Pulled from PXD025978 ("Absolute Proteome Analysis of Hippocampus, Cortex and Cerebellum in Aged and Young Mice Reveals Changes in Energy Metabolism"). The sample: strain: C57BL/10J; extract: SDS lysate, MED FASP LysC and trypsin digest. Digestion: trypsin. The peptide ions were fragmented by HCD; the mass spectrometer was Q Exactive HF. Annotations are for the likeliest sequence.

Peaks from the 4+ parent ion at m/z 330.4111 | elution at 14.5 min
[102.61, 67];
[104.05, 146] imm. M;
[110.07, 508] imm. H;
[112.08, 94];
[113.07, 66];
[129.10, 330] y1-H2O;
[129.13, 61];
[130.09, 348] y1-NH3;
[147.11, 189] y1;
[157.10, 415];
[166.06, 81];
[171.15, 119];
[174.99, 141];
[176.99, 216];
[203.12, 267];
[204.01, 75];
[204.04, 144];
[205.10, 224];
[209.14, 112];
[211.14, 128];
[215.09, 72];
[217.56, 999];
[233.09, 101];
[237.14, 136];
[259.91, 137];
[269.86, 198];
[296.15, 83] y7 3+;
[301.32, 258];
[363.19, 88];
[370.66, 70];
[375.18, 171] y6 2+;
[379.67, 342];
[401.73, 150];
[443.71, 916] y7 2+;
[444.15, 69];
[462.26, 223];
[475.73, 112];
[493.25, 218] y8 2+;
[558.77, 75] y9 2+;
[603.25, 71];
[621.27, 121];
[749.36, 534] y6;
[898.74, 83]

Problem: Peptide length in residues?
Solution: Peptide length = 11 residues.

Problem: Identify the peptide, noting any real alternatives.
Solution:
#1 TTMVHGERMEK - 99%

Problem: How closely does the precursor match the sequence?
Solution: The calculated m/z comes out at 330.4115, for an error of -1.2 ppm.

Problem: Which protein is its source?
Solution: Isoform 3 of Ankyrin-2 (Ank2, Q8C8R3-3), residues 1016 to 1026 (not unique: other genes encoding it, 1).